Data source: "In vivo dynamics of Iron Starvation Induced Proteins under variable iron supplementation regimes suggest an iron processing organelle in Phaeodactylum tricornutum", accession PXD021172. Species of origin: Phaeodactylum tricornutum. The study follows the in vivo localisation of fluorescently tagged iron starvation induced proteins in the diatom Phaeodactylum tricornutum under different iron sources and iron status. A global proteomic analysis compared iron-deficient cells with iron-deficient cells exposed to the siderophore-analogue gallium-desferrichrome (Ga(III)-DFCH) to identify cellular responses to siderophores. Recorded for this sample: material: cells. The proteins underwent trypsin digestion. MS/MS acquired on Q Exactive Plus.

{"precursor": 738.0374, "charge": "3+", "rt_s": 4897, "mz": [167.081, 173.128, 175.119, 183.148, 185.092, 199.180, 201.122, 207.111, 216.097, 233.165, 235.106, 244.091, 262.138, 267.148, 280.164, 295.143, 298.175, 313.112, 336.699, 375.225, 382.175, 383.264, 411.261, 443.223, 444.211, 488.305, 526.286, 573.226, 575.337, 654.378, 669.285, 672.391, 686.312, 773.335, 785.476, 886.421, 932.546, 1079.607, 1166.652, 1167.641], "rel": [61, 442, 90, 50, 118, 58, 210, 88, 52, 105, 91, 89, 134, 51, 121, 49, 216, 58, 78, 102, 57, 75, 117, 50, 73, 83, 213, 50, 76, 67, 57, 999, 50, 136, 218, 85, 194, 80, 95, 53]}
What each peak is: 262.14 = y2 +DK | 375.23 = y3 +L | 488.31 = y4 +L | 575.34 = y5 +S | 672.39 = y6 +P | 336.70 = y6 2+ | 785.48 = y7 +I | 932.55 = y8 +F | 1079.61 = y9 +F | 1166.65 = y10 +S | 201.12 = b2 +SL | 444.21 = b4 +QD | 773.34 = b7 +SQN | 886.42 = b8 +L | 654.38 = y6-H2O | 173.13 = a2 | 167.08 = int PS-H2O | 185.09 = int PS | 207.11 = int SF-CO | 216.10 = int SQ | 235.11 = int SF | 244.09 = int QD | 267.15 = int FF-CO | 280.16 = int IPS-H2O | 295.14 = int FF | 298.18 = int IPS | 382.18 = int SFF | 411.26 = int IPSL | 443.22 = int SQNL | 526.29 = int PSLLD
Proposed peptides:
1. SLQDSQNLC(cam)SFFIPSLLDK (confidence 99%)
PTMs: carbamidomethylation on C9
Molecular formula: C98H154N24O32S
Precursor error: +1.0 ppm
Share of listed intensity explained: 87%
Backbone bonds with an ion: 13 of 18
Taxon: Phaeodactylum tricornutum
Residues the ladder does not order: S1-L2, Q3-D4, S5-N7, D18-K19